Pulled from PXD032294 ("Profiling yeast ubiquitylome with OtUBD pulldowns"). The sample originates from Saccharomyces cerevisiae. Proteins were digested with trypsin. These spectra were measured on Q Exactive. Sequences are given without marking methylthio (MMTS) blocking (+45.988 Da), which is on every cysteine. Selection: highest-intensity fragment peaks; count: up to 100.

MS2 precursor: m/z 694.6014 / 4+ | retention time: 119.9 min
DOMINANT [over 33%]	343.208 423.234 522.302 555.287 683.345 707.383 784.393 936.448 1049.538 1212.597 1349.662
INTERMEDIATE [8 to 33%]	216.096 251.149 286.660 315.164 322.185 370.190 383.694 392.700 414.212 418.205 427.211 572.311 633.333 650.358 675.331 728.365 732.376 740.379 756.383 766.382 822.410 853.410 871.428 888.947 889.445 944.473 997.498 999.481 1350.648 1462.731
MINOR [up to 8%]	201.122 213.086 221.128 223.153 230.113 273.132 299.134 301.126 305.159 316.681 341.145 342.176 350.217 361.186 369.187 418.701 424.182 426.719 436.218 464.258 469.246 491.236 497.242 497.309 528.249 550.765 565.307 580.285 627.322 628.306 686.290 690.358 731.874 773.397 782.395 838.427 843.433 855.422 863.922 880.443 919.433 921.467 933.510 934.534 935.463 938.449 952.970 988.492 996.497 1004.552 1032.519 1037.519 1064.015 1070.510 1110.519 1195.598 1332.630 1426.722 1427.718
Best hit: SVRPDQTSQTNVLHYLNDGQVTFR [almost certain, 99%]
Calculated monoisotopic mass: 2774.3736 Da; Error: +1.0 ppm; Explained intensity: 82%; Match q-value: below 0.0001; Source protein: DNA-directed RNA polymerase I subunit RPA135 (RPA135, P22138); Taxon: Saccharomyces cerevisiae; Observed mass: 2774.376 Da; Residues whose order the peaks leave open: S1-R3, P4-D5, N11-V12, F23-R24
Marked peaks: 201.122 = internal-VT, 213.086 = internal-PD, 216.096 = internal-SQ, 223.153 = internal-LH-28, 230.113 = internal-QT, 251.149 = internal-LH, 273.132 = internal-HY-28, 301.126 = internal-HY, 305.159 = y2-17, 315.164 = internal-TNV, 316.681 = y5-18^2, 322.185 = y2, 341.145 = internal-PDQ, 342.176 = b6^2, 343.208 = b3, 350.217 = internal-VLH, 369.187 = internal-RPD, 383.694 = b7-18^2, 392.700 = b7^2, 414.212 = internal-LHY, 423.234 = y3, 427.211 = b8-18^2, 436.218 = b8^2, 464.258 = internal-NVLH, 491.236 = b9-18^2, 497.242 = internal-RPDQ, 522.302 = y4, 550.765 = b10^2, 555.287 = b5, 633.333 = y5-17, 650.358 = y5, 675.331 = y11^2, 683.345 = b6, 690.358 = y6-17, 707.383 = y6, 731.874 = y12^2, 766.382 = b7-18, 773.397 = b14-18^2, 782.395 = b14^2, 784.393 = b7, 822.410 = y7, 838.427 = y14^2, 843.433 = a8, 853.410 = b8-18, 855.422 = b15-17^2, 863.922 = b15^2, 871.428 = b8, 880.443 = y15-17^2, 888.947 = y15^2, 889.445 = y15^2 13C, 919.433 = y8-17, 936.448 = y8, 944.473 = y16-17^2, 952.970 = y16^2, 996.497 = y17^2, 999.481 = b9, 1032.519 = y9-17, 1049.538 = y9, 1212.597 = y10, 1332.630 = y11-17, 1349.662 = y11, 1426.722 = b13, 1427.718 = b13 13C, 1462.731 = y12